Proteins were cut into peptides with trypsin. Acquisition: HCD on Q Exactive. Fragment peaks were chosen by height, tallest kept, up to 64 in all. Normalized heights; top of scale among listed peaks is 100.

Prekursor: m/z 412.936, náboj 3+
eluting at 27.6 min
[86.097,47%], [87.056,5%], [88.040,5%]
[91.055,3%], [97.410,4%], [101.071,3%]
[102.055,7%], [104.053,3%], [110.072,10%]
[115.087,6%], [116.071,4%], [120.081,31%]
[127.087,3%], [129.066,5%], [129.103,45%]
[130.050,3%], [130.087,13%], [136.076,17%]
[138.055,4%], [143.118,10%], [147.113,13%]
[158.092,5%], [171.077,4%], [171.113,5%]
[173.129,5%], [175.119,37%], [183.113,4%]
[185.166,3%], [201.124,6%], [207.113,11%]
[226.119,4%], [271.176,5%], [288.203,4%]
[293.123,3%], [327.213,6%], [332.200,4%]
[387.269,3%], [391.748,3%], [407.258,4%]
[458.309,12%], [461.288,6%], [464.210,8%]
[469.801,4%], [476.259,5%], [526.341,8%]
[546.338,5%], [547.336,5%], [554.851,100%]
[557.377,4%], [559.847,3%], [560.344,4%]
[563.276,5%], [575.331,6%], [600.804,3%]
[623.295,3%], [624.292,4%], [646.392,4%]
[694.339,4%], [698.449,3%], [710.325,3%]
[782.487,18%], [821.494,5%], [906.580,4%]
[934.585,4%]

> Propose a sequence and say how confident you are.
KGIRPQVAVLR [high]

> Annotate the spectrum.
Imm-L/I at 86.10; Imm-Q at 101.07; internal GI-CO at 143.12; y(1)-NH3 at 158.09; internal GI at 171.11; y(1) at 175.12; internal PQ at 226.12; y(2)-NH3 at 271.18; y(2) at 288.20; internal GIR at 327.21; b(6)-NH3++ at 332.20; y(3) at 387.27; y(7)++ at 391.75; precursor-NH3+++ at 407.26; y(4) at 458.31; y(8)-NH3++ at 461.29; y(8)++ at 469.80; y(9)++ at 526.34; y(10)-NH3++ at 546.34; y(10)++ at 554.85; y(5) at 557.38; y(7) at 782.49

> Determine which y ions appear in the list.
y1, y2, y3, y4, y5, y7, y8, y9 and y10.

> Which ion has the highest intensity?
The peak at m/z 554.851 comes from y(10)++, that is, the last 10 residues (GIRPQVAVLR), charge 2+.

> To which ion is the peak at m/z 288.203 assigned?
m/z 288.203 corresponds to y(2), i.e. the last 2 residues (LR), charge 1+.